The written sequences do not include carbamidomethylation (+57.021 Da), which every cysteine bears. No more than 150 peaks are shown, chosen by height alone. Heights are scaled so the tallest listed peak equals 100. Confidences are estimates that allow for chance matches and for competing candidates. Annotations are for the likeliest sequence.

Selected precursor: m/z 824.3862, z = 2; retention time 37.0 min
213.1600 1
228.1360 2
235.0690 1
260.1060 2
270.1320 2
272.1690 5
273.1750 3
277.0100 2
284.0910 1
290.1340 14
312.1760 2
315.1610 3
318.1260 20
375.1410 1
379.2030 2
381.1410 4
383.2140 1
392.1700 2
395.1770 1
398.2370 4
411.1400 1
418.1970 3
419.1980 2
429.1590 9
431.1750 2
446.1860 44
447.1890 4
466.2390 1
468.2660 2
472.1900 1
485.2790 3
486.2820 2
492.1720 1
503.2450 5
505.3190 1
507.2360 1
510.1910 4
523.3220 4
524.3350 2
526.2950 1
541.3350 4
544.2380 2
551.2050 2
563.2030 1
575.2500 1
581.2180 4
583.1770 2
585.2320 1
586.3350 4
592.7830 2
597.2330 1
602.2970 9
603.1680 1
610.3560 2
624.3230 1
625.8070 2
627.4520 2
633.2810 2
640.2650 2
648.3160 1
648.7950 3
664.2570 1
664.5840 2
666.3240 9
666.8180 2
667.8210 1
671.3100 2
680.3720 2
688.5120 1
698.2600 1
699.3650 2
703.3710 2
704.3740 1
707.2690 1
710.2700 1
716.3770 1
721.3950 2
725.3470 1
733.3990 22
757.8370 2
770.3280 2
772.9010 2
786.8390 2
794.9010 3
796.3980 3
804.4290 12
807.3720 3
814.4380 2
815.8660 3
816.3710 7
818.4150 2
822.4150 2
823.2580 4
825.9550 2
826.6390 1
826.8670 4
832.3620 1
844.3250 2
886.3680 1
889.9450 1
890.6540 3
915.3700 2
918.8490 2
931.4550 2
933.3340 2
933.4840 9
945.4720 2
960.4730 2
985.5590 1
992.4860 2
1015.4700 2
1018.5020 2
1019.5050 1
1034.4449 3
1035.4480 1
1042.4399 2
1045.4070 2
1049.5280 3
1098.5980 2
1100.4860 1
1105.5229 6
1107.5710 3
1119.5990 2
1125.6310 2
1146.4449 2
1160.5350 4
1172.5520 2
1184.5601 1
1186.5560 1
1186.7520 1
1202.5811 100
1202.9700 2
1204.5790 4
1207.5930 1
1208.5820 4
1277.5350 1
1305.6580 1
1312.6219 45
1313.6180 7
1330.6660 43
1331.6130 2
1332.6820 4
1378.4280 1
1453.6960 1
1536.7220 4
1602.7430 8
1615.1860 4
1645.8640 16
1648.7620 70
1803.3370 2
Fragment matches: 272.1690 y_2, 485.2790 y_4, 586.3350 y_5, 733.3990 y_6, 804.4290 y_7, 933.4840 y_8, 1105.5229 y_10, 1202.5811 y_11, 318.1260 b_2, 446.1860 b_3, 844.3250 b_7, 915.3700 b_8, 1277.5350 b_11, 716.3770 y_6-NH3, 1184.5601 y_11-H2O, 592.7830 y_11-H2O++, 1312.6219 y_12-H2O, 429.1590 b_3-NH3, 698.2600 b_6-NH3, 1045.4070 b_9-NH3, 1146.4449 b_10-NH3, 290.1340 a_2, 418.1970 a_3, 815.8660 precursor-NH3++, 260.1060 internal MQ, 419.1980 a_3 iso1, 447.1890 b_3 iso1, 486.2820 y_4 iso1, 1313.6180 y_12-H2O iso1
Top hit: WMQPGDEAFTNVPR [99%]
Elemental formula: C73H106N20O22S
Precursor error: +4.1 ppm
Intensity explained: 46%
Bonds covered: 10 of 13
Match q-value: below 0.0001
Protein match: SusC/RagA family TonB-linked outer membrane protein (BKM63_11210, A0A1J7BU03)
Position in protein: 1090-1103
Protein's organism: Flavobacterium johnsoniae
Neutral mass: 1646.758 Da
Order not shown by the fragments: W1-M2, G5-D6, P13-R14
Likely also present: GLGITVSSEVVTGSPDK, charge 2, m/z 823.44; its peaks: 228.1360 b_3, 503.2450 y_5, 541.3350 b_6, 1018.5020 y_10, 1305.6580 y_13

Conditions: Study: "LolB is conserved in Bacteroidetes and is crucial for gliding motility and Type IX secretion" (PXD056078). Species sampled: Flavobacterium johnsoniae. Enzyme: trypsin. Instrument of acquisition: timsTOF Pro.